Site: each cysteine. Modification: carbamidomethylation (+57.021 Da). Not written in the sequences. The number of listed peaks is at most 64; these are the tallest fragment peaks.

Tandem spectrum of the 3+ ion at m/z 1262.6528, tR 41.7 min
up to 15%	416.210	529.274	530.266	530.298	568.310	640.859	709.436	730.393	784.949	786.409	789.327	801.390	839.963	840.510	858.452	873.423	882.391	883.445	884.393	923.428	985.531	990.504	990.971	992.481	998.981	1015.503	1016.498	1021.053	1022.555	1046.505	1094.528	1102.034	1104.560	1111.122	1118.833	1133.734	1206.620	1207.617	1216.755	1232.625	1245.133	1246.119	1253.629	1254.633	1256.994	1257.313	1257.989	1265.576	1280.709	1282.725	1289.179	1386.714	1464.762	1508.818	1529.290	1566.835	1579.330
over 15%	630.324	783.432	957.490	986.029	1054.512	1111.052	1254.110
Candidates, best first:
1. SQSLIEDEIPVKENYAYQIPTSPLIVEVTPQER | 0.90
PTMs: none | Molecular formula: C169H269N41O57 | Bond coverage: 12 of 32 | Neutral mass: 3784.937 Da
Peak labels: 416.210 b4; 529.274 y4; 568.310 int. PVKEN; 630.324 y5; 640.859 y11++; 783.432 y14++; 839.963 y15++; 873.423 b15++; 884.393 b8-H2O; 957.490 y8; 985.531 y17++; 986.029 y17++ iso1; 1015.503 b9; 1016.498 b9 iso1; 1021.053 y18++; 1054.512 b18++; 1094.528 b10-H2O; 1102.034 b19-H2O++; 1111.052 b19++; 1253.629 b22++; 1256.994 p-NH3+++; 1280.709 y11; 1464.762 b26++; 1529.290 b27++

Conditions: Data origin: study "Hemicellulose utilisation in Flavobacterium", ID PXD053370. Organism: Flavobacterium sp. F52. Conditions of this sample: strain: DSM2064 (UW101); material: whole cells; medium: minimal A medium with xyloglucan. Digestion was done with trypsin. Instrument: Orbitrap Fusion.